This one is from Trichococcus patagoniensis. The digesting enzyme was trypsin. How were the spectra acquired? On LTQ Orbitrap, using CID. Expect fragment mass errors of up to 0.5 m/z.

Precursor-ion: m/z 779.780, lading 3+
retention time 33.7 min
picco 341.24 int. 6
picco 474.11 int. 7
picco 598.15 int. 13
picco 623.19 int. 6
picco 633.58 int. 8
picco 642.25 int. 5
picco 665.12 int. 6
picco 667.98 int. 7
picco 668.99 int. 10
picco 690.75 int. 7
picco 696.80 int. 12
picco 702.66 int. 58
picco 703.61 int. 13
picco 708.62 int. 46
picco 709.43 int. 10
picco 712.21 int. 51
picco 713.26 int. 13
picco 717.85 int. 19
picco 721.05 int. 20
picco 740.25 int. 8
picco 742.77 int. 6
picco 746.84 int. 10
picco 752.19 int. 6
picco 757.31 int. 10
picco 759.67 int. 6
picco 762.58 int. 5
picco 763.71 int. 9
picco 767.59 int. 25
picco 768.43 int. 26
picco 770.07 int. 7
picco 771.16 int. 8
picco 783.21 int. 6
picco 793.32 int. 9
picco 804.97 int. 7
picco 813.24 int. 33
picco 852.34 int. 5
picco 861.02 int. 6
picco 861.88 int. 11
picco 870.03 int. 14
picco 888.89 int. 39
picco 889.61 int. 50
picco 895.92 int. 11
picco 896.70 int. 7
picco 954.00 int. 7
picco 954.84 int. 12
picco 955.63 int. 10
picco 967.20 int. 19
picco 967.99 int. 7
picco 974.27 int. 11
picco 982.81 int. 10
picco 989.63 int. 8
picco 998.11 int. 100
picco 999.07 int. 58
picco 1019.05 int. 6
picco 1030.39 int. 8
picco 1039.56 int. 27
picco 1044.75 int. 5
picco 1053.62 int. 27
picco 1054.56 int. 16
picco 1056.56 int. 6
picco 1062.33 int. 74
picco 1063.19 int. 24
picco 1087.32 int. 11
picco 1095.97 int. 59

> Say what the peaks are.
- y5, 598.15
- y6, 712.21
- y9, 967.20
- b13++, 642.25
- b15++, 721.05
- b17++, 813.24
- b20++, 982.81
- b21++, 1039.56
- b22++, 1095.97
- b21-H2O++, 1030.39
- y6 iso1, 713.26

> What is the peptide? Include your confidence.
LLNAGADKVSLNSSALANPQLIK
P(correct): 0.99

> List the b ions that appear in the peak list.
b13, b15, b17, b20, b21 and b22.

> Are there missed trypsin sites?
1, C-terminal to K8.

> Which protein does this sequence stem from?
Imidazole glycerol phosphate synthase subunit HisF (hisF, A0A2T5IDB3), residues 92 to 114.

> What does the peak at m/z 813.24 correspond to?
The identity of the m/z 813.24 peak is b17++: the first 17 residues (LLNAGADKVSLNSSALA), charge 2+.